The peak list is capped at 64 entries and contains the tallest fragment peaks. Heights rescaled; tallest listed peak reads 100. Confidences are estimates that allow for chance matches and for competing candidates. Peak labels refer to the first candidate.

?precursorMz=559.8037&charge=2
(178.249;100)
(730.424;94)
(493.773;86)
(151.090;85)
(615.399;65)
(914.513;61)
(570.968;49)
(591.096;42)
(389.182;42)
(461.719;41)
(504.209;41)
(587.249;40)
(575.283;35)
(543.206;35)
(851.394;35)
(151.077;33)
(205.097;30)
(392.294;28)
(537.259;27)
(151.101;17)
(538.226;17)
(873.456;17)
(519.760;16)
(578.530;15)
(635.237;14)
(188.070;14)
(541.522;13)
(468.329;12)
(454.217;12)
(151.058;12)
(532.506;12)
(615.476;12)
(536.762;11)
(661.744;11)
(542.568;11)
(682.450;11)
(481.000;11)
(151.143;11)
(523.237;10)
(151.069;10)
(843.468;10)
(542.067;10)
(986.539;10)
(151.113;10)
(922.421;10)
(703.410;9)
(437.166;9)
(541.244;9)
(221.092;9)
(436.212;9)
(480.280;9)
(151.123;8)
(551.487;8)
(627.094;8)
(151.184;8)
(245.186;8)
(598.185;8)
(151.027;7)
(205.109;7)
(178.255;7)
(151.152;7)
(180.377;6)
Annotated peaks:
205.097	y1
389.182	y3
504.209	y4
468.329	b4
615.399	b5
730.424	b6
914.513	b8
Match: RVVIFDPSW (confidence 0.99)
Mods: none
Theoretical neutral mass: 1117.5920 Da
Mass error: +0.7 ppm
Matched intensity: 24%
Bond coverage: 4 of 8
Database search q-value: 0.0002
Stretches of unproven order: R1-I4, P7-S8

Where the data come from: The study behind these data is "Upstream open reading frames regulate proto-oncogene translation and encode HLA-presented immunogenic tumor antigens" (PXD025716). The biological material was derived from Homo sapiens. Immunopeptidome study searching for HLA class I ligands derived from upstream open reading frames (uORFs) in malignant and benign tissues to find tumor-associated antigens. This deposit holds only benign CD34-enriched hematopoietic progenitor cells from five donors, each measured in 3 to 5 technical replicate injections. Experimental condition: material: CD34-enriched hematopoietic progenitor cells from mobilized blood; clinical group: benign (no hematological malignancy); extract: HLA class I peptides (W6/32 immunoaffinity); method: nano-LC-MS/MS, Orbitrap Fusion Lumos, CID, positive. Data were acquired on peptides that had not been treated with a protease. Fragmentation by CID.